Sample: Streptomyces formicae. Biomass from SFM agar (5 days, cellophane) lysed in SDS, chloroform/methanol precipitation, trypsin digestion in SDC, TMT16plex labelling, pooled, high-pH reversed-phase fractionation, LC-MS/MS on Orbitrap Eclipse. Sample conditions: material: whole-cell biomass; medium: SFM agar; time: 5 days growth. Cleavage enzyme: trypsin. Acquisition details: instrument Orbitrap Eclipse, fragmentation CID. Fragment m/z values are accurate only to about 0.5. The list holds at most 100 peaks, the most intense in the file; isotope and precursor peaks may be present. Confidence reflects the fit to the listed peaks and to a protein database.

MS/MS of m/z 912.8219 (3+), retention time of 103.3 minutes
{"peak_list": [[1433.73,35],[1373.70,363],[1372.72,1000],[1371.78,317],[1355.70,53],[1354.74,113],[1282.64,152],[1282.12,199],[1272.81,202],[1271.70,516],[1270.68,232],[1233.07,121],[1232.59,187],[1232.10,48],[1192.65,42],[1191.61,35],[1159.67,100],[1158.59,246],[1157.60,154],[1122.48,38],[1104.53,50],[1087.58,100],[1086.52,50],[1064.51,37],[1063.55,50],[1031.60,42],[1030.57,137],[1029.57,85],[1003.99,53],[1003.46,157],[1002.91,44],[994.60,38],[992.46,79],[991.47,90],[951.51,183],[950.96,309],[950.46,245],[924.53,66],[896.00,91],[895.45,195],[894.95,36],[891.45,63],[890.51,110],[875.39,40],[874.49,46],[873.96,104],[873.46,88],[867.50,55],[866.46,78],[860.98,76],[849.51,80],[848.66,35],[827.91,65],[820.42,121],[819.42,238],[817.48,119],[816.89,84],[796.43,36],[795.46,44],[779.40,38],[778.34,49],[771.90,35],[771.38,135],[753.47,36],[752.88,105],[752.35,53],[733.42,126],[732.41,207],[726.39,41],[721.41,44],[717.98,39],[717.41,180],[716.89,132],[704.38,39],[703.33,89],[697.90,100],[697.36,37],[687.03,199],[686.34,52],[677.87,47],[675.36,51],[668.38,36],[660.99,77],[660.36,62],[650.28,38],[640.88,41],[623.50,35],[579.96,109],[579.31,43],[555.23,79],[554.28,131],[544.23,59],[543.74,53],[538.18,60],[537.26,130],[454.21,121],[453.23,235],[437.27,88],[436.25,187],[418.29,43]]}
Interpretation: (+304.21)-TSDIGATLQQIAELTASGC(+57.02)QIVR
Certainty: high, 99%
Formula: C109[13C]7H199N31[15N]2O40S
Monoisotopic mass: 2735.4448 Da
Bond coverage: 16 of 22
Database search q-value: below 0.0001
Protein match: 4-hydroxy-3-methylbut-2-en-1-yl diphosphate synthase (flavodoxin) (ispG, A0A291QKR2)
Residues: 51-73
Protein's organism: Streptomyces formicae
Neutral mass: 2735.444 Da
Residues the ladder does not order: T1-I4, Q10-I11, C19-I21
Matched peaks: 950.46 = b7 | 819.42 = y7 | 732.41 = y6 | 1282.12 = b22++ | 1232.59 = b21++ | 1003.46 = b17++ | 716.89 = b11++ | 733.42 = y6 isotope | 820.42 = y7 isotope | 890.51 = y8 | 752.88 = b12++ | 873.96 = b14++ | 1087.58 = y10-NH3 | 991.47 = y9 | 703.33 = b4-H2O | 816.89 = b13++ | 849.51 = b6 | 891.45 = y8 isotope | 675.36 = y5 | 1104.53 = y10 | 1063.55 = b8 | 778.34 = b5 | 721.41 = b4 | 704.38 = b4-H2O isotope | 1064.51 = b8 isotope | 1191.61 = b9